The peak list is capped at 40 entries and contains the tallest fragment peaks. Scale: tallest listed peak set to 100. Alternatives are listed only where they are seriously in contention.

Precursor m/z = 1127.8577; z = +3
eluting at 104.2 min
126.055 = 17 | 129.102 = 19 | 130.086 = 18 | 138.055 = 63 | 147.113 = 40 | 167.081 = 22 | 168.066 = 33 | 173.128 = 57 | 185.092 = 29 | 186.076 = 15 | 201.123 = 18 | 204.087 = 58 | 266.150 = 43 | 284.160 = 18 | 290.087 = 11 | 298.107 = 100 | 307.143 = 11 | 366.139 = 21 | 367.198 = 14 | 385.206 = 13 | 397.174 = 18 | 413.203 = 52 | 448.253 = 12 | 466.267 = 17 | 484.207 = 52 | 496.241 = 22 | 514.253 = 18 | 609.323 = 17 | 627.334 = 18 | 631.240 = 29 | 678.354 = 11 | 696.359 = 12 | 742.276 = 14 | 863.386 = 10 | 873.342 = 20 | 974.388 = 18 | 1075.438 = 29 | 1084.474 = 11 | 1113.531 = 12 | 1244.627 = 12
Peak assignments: 147.11 is y1 +K, 298.11 is y2 +C(triox), 397.17 is y3 +V, 484.21 is y4 +S, 631.24 is y5 +M(ox), 873.34 is y7 +NQ, 974.39 is y8 +T, 1075.44 is y9 +T, 201.12 is b2 +SL, 385.21 is b4 +PS, 129.10 is y1-H2O, 130.09 is y1-NH3, 742.28 is y6-NH3, 367.20 is b4-H2O, 466.27 is b5-H2O, 696.36 is b7-H2O, 173.13 is a2, 167.08 is internal PS-H2O, 185.09 is internal PS, 266.15 is internal PSV-H2O, 284.16 is internal PSV, 413.20 is internal PSVE, 514.25 is internal PSVET, 627.33 is internal PSVETL
Candidate: SLPSVETLGC(cam)TSVIC(cam)SDKTGTLTTNQM(ox)SVC(triox)K
Probability correct: 40%
Competing matches: another sequence or form (60%)

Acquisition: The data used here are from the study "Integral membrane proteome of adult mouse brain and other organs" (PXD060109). Species of origin: Mus musculus. Conditions of this sample: genotype: wild type; material: skeletal muscle; extract: integral membrane fraction (carbonate-extracted); time: adult. For digestion, trypsin was used.